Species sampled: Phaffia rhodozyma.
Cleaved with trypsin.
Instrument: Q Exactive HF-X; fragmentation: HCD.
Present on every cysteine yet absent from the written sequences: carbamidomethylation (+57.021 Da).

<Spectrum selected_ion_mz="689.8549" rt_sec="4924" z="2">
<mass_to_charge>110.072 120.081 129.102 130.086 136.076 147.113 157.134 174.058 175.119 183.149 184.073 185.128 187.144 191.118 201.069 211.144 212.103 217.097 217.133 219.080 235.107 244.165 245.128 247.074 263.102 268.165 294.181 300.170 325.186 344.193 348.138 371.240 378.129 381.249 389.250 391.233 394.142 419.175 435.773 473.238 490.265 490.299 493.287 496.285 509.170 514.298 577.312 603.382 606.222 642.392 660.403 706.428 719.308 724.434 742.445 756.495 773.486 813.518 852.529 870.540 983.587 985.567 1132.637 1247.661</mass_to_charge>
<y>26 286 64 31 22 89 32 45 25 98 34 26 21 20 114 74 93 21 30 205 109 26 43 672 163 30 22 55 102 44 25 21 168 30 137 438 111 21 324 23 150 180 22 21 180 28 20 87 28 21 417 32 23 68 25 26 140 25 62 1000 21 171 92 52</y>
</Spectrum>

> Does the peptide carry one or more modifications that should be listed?
Yes, it carries a diglycine remnant of ubiquitin on K10.

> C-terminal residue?
The residue is lysine (K).

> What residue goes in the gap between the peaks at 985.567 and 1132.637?
Difference 147.070, in line with phenylalanine (F) (residue mass 147.068).

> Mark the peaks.
120.08 -> imm. F | 129.10 -> y1-18 | 130.09 -> y1-17 | 147.11 -> y1 | 183.15 -> internal PL-28 | 211.14 -> internal PL | 219.08 -> a2 | 235.11 -> internal DF-28 | 247.07 -> b2 | 263.10 -> internal DF | 268.17 -> internal PLG | 344.19 -> internal TK[GG] | 371.24 -> y2-18 | 378.13 -> internal DFD | 381.25 -> internal PLGL | 389.25 -> y2 | 394.14 -> b3 | 435.77 -> y7^2 | 473.24 -> internal FDPL | 490.30 -> y3 | 493.29 -> y8^2 | 509.17 -> b4 | 514.30 -> internal GLTK[GG] | 603.38 -> y4 | 606.22 -> b5 | 642.39 -> y5-18 | 660.40 -> y5 | 719.31 -> b6 | 724.43 -> internal PLGLTK[GG] | 773.49 -> y6 | 852.53 -> y7-18 | 870.54 -> y7 | 985.57 -> y8 | 1132.64 -> y9 | 1247.66 -> y10

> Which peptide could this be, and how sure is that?
MDFDPLGLTK[GG]K
Probability: 0.99

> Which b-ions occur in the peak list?
b2, b3, b4, b5 and b6.

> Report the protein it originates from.
Ph domain protein (A0A0F7SI44), residues 1424 to 1434.